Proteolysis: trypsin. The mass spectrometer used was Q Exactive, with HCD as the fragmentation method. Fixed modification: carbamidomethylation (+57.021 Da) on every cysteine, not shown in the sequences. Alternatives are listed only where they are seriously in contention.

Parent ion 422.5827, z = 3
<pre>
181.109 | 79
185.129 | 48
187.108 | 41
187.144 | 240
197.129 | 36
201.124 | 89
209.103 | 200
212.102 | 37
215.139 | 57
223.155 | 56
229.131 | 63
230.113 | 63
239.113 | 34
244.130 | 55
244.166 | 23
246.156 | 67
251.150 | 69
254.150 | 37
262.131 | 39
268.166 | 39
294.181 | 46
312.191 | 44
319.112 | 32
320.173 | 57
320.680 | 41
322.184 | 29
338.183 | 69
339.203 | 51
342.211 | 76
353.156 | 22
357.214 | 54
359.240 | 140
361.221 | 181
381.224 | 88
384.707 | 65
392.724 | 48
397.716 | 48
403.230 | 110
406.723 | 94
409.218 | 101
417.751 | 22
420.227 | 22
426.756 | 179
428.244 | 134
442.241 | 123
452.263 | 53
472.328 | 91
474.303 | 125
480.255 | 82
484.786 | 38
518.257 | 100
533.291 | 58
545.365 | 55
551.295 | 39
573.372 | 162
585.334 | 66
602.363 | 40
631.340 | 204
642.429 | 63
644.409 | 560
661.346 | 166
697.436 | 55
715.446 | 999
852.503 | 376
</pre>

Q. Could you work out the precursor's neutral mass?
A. The m/z less the proton mass (1.00728), all multiplied by 3, is 1264.726 Da.

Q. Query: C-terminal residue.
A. Arginine, R.

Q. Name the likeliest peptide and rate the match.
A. AAASLHAATILAR
P(correct): 0.99
Other possibilities: n/a

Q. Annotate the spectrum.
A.
- 181.109: int(HA-28)
- 185.129: int(LA)
- 187.144: int(TI-28)
- 197.129: int(TI-18)
- 201.124: int(SL)
- 209.103: int(HA)
- 212.102: int(AAS-18)
- 215.139: int(TI)
- 223.155: int(LH-28)
- 229.131: y2-17
- 230.113: int(AAS)
- 244.130: int(AAT)
- 246.156: y2
- 251.150: int(LH)
- 338.183: b8-18(2+)
- 342.211: y3-17
- 357.214: int(AATI)
- 359.240: y3
- 397.716: b9(2+)
- 409.218: int(ASLH)
- 417.751: y8-18(2+)
- 426.756: y8(2+)
- 472.328: y4
- 551.295: b6
- 573.372: y5
- 644.409: y6
- 697.436: y7-18
- 715.446: y7
- 852.503: y8

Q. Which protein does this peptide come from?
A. Uncharacterized protein (LMXM_33_4110, E9B5K6), residues 662 to 674.

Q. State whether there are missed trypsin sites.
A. None were missed.

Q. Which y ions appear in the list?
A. y2, y3, y4, y5, y6, y7 and y8.